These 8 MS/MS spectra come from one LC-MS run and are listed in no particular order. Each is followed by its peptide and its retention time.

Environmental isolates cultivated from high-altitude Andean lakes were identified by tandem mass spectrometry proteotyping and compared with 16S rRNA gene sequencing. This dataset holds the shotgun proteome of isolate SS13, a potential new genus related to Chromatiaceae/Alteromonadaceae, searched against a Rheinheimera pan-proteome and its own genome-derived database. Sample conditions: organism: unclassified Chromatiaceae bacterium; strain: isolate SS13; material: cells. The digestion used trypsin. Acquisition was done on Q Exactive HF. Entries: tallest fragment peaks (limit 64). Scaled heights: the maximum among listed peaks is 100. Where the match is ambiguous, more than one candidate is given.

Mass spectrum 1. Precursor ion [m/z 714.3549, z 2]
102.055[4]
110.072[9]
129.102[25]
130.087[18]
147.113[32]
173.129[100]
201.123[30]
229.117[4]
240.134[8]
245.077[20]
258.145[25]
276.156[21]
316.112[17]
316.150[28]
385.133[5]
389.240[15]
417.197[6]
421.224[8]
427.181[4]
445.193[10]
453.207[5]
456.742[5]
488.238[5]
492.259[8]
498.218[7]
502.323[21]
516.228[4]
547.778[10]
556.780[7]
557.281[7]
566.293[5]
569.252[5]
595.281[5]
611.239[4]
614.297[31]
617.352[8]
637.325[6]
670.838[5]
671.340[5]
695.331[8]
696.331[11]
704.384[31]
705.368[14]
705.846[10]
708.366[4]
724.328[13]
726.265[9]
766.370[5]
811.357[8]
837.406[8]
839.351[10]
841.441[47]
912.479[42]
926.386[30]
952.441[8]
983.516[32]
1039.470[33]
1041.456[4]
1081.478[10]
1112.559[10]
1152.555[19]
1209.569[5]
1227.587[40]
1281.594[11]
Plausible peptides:
1. SIDEAAHSDILEK [confident, 99%]
Peak annotations: 102.055 imm. E; 110.072 imm. H; 129.102 y1-H2O; 130.087 y1-NH3; 147.113 y1; 173.129 a2; 201.123 b2; 229.117 int(ID); 245.077 int(DE); 258.145 y2-H2O; 276.156 y2; 316.112 int(DEA); 316.150 b3; 389.240 y3; 417.197 a4; 421.224 y7 2+; 427.181 b4-H2O; 445.193 b4; 453.207 int(HSDI); 456.742 y8 2+; 488.238 a5; 492.259 y9 2+; 498.218 b5-H2O; 502.323 y4; 516.228 b5; 547.778 y10-H2O 2+; 556.780 y10 2+; 557.281 y10 2+ isotope; 569.252 b6-H2O; 614.297 y11 2+; 617.352 y5; 670.838 y12 2+; 671.340 y12 2+ isotope; 696.331 a7; 704.384 y6; 705.846 parent-NH3 2+; 724.328 b7; 811.357 b8; 841.441 y7; 912.479 y8; 926.386 b9; 983.516 y9; 1039.470 b10; 1112.559 y10; 1152.555 b11; 1209.569 y11-H2O; 1227.587 y11; 1281.594 b12
tR = 11.3 min

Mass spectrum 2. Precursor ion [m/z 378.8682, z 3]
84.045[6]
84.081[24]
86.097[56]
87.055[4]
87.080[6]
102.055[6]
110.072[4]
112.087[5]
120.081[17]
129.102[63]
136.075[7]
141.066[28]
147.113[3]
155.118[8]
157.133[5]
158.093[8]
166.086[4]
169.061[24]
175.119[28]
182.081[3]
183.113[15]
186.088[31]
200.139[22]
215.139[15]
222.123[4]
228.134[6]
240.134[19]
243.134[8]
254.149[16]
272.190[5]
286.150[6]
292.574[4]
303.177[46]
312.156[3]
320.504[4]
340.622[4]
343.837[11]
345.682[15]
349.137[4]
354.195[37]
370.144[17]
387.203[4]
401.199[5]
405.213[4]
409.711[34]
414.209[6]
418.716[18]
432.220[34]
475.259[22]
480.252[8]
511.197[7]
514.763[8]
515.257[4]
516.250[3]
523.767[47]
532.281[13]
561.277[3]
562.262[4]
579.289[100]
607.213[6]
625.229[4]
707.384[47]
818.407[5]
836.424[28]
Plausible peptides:
1. ANIEKFEQR [confident, 99%]
Peak annotations: 84.045 imm. E-H2O; 84.081 imm. K-NH3; 86.097 imm. L/I; 87.055 imm. N; 102.055 imm. E; 112.087 imm. R-NH3; 120.081 imm. F; 158.093 a2; 169.061 b2-NH3; 175.119 y1; 186.088 b2; 200.139 int(NI-CO); 215.139 int(IE-CO); 228.134 int(NI); 243.134 int(IE); 286.150 y2-NH3; 303.177 y2; 345.682 y5-NH3 2+; 354.195 y5 2+; 387.203 int(EKF-H2O); 405.213 int(EKF); 409.711 y6-H2O 2+; 414.209 y3-H2O; 418.716 y6 2+; 432.220 y3; 475.259 y7 2+; 523.767 y8-NH3 2+; 532.281 y8 2+; 561.277 y4-H2O; 562.262 y4-NH3; 579.289 y4; 707.384 y5; 836.424 y6
tR = 9.2 min

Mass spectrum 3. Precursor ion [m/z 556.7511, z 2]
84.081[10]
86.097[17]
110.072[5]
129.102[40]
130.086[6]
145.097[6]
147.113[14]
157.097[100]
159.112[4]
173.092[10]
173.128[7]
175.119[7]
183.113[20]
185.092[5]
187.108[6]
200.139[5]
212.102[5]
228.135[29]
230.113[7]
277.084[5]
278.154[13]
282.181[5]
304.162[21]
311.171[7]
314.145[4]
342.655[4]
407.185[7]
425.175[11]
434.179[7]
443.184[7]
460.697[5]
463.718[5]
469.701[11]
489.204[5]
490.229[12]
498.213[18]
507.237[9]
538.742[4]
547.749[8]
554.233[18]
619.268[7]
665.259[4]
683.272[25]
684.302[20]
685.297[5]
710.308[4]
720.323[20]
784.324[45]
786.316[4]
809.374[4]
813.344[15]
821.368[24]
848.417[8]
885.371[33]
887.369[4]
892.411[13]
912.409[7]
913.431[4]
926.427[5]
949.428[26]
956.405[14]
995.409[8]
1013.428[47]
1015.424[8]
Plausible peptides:
1. VGATTEM(ox)EMK [fairly confident, 95%]
Peak annotations: 84.081 imm. K-NH3; 129.102 a2; 130.086 y1-NH3; 145.097 int(AT-CO); 147.113 y1; 157.097 b2; 173.092 int(AT); 200.139 a3; 212.102 int(GAT-H2O); 228.135 b3; 230.113 int(GAT); 277.084 int(EM(ox)); 278.154 y2; 311.171 b4-H2O; 434.179 y7-H2O 2+; 443.184 y7 2+; 469.701 y8-H2O 2+; 498.213 y9-H2O 2+; 547.749 parent-H2O 2+; 554.233 y4; 665.259 y5-H2O; 683.272 y5; 720.323 y6-CH4SO; 784.324 y6; 821.368 y7-CH4SO; 885.371 y7; 892.411 y8-CH4SO; 949.428 y9-CH4SO; 956.405 y8; 995.409 y9-H2O; 1013.428 y9
Apparently also in the isolation window: VTVEGHADER (2+), giving 175.119 y1; 304.162 y2; 490.229 y4; 684.302 y6; 809.374 b8; 813.344 y7
tR = 8.4 min

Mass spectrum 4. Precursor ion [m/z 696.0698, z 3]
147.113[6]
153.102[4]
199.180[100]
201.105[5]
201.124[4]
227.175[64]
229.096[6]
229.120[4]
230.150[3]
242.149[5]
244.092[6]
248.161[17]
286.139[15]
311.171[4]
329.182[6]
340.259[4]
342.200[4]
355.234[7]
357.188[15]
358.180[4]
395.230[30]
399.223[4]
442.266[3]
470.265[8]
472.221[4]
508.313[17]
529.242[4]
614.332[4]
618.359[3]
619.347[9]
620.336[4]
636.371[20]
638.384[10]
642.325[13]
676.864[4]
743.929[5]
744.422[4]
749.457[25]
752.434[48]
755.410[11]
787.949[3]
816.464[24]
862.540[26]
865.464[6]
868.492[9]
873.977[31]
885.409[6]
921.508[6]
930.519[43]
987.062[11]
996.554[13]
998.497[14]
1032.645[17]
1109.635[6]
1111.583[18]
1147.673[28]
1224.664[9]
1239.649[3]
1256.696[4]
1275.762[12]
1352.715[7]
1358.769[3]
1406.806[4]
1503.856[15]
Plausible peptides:
1. ILIDGAPMKDGILLQIFTK [confident, 99%]
Peak annotations: 147.113 y1; 199.180 a2; 201.124 int(ID-CO); 227.175 b2; 229.120 int(ID); 230.150 y2-H2O; 242.149 int(LQ); 244.092 int(DGA); 248.161 y2; 286.139 int(IDG); 340.259 b3; 342.200 int(LID); 355.234 int(LLQ); 395.230 y3; 399.223 int(LIDG); 472.221 int(PMKD); 508.313 y4; 529.242 int(PMKDG); 618.359 y5-H2O; 619.347 y5-NH3; 636.371 y5; 638.384 y11 2+; 642.325 int(PMKDGI); 749.457 y6; 752.434 y13 2+; 787.949 y14 2+; 816.464 y15 2+; 862.540 y7; 865.464 y16-NH3 2+; 873.977 y16 2+; 930.519 y17 2+; 987.062 y18 2+; 1032.645 y9; 1111.583 b11; 1147.673 y10; 1224.664 b12; 1275.762 y11; 1406.806 y12; 1503.856 y13
tR = 20.3 min

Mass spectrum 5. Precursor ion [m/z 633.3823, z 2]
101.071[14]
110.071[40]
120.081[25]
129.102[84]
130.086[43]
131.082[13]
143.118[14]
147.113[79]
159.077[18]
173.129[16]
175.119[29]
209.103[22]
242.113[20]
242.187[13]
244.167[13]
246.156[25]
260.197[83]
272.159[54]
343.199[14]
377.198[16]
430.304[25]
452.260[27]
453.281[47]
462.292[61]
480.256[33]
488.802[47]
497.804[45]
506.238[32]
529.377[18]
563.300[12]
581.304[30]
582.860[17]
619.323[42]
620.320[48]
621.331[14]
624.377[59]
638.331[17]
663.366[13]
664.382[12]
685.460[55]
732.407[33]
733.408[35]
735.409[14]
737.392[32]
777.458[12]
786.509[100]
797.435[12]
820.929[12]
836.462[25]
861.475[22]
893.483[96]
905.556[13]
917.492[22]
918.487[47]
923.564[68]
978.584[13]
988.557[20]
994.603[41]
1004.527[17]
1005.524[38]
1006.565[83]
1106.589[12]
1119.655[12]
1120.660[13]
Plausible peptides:
1. TGIAHTGVVGILK [confident, 99%]
Peak annotations: 110.071 imm. H; 129.102 y1-H2O; 130.086 y1-NH3; 131.082 a2; 147.113 y1; 159.077 b2; 209.103 int(AH); 242.187 y2-H2O; 244.167 a3; 260.197 y2; 272.159 b3; 343.199 b4; 430.304 y4; 452.260 a5; 453.281 y9-H2O 2+; 462.292 y9 2+; 480.256 b5; 488.802 y10-H2O 2+; 497.804 y10 2+; 529.377 y5; 563.300 b6-H2O; 581.304 b6; 582.860 y12 2+; 620.320 b7-H2O; 624.377 parent-H2O 2+; 638.331 b7; 685.460 y7; 737.392 b8; 786.509 y8; 836.462 b9; 893.483 b10; 905.556 y9-H2O; 923.564 y9; 988.557 b11-H2O; 994.603 y10; 1006.565 b11; 1119.655 b12; 1120.660 b12 isotope
tR = 12.9 min

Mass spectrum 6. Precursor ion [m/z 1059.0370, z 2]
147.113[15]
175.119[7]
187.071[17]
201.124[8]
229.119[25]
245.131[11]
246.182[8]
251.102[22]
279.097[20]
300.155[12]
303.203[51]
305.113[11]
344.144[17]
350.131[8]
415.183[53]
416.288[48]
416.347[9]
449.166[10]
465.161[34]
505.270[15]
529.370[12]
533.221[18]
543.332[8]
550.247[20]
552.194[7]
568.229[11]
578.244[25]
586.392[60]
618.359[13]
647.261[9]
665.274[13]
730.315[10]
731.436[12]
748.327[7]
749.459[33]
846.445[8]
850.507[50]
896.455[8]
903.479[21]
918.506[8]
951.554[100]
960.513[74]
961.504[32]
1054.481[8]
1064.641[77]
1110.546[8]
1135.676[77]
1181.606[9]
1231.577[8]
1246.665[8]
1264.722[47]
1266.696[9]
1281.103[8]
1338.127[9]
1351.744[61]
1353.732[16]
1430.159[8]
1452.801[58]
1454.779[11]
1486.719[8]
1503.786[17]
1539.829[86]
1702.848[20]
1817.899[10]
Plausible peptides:
1. ADIDYSTSEALTTYGIIGVK [confident, 99%]
Peak annotations: 147.113 y1; 187.071 b2; 201.124 int(DI-CO); 229.119 int(DI); 246.182 y2; 251.102 int(YS); 279.097 int(DY); 300.155 b3; 303.203 y3; 344.144 int(DID); 415.183 b4; 416.288 y4; 529.370 y5; 550.247 a5; 578.244 b5; 586.392 y6; 647.261 b6-H2O; 665.274 b6; 748.327 b7-H2O; 749.459 y7; 850.507 y8; 951.554 y9; 1064.641 y10; 1135.676 y11; 1264.722 y12; 1351.744 y13; 1452.801 y14; 1539.829 y15; 1817.899 y17
tR = 19.2 min

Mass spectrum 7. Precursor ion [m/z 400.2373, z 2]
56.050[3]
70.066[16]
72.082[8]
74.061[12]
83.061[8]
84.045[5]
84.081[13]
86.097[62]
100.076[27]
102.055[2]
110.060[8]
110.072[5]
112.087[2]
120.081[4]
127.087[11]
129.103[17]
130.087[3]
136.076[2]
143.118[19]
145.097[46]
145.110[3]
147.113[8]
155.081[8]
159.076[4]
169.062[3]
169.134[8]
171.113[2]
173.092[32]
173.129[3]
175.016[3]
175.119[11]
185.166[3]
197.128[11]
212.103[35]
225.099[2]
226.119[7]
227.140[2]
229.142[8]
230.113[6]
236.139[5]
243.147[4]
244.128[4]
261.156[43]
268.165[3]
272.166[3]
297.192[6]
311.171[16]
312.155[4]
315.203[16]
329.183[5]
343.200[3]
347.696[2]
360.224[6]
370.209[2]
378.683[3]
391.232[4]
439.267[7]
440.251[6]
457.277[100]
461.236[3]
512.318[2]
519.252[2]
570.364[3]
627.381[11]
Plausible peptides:
1. ATGIPVNK [confident, 99%]
Peak annotations: 70.066 imm. P; 72.082 imm. V; 74.061 imm. T; 84.081 imm. K-NH3; 86.097 imm. L/I; 129.103 y1-H2O; 130.087 y1-NH3; 143.118 int(GI-CO); 145.097 a2; 147.113 y1; 155.081 b2-H2O; 159.076 int(TG); 169.134 int(PV-CO); 171.113 int(GI); 173.092 b2; 197.128 int(PV); 212.103 b3-H2O; 229.142 y4 2+; 230.113 b3; 243.147 y2-H2O; 244.128 y2-NH3; 261.156 y2; 268.165 int(GIP); 311.171 int(PVN); 315.203 a4; 343.200 b4; 360.224 y3; 391.232 parent-H2O 2+; 439.267 y4-H2O; 440.251 b5; 457.277 y4; 570.364 y5; 627.381 y6
tR = 9.1 min

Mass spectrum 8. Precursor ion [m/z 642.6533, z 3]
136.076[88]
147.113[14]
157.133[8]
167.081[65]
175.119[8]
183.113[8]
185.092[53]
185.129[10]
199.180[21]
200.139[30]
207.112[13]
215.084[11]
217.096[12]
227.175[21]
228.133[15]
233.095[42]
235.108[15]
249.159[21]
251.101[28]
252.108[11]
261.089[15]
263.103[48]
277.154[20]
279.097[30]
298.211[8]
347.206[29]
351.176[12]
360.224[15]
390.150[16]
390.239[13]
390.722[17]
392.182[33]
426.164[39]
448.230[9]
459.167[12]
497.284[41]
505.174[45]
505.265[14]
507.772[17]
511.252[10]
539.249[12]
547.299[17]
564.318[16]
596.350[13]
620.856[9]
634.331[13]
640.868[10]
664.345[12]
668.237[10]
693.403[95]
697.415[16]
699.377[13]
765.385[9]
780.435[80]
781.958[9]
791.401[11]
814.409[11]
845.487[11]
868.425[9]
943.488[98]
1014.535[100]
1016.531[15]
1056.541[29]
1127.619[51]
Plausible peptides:
1. EMFDYLLAYSPVHNVK [confident, 99%]
Peak annotations: 136.076 imm. Y; 147.113 y1; 157.133 int(LA-CO); 167.081 int(SP-H2O); 185.092 int(SP); 185.129 int(LA); 199.180 int(LL-CO); 207.112 int(AY-CO); 227.175 int(LL); 233.095 a2; 235.108 int(AY); 249.159 int(YL-CO); 251.101 int(YS); 252.108 int(HN); 261.089 b2; 263.103 int(FD); 277.154 int(YL); 279.097 int(DY); 298.211 int(LLA); 347.206 y6 2+; 351.176 int(VHN); 360.224 y3; 390.150 b3-H2O; 390.239 int(YLL); 390.722 y7 2+; 392.182 int(DYL); 426.164 int(FDY); 448.230 int(PVHN); 497.284 y4; 505.174 b4-H2O; 505.265 int(DYLL); 507.772 y9 2+; 539.249 int(FDYL); 547.299 int(PVHNV); 564.318 y10 2+; 596.350 y5; 620.856 y11 2+; 668.237 b5-H2O; 693.403 y6; 780.435 y7; 1014.535 y9; 1127.619 y10
tR = 19.0 min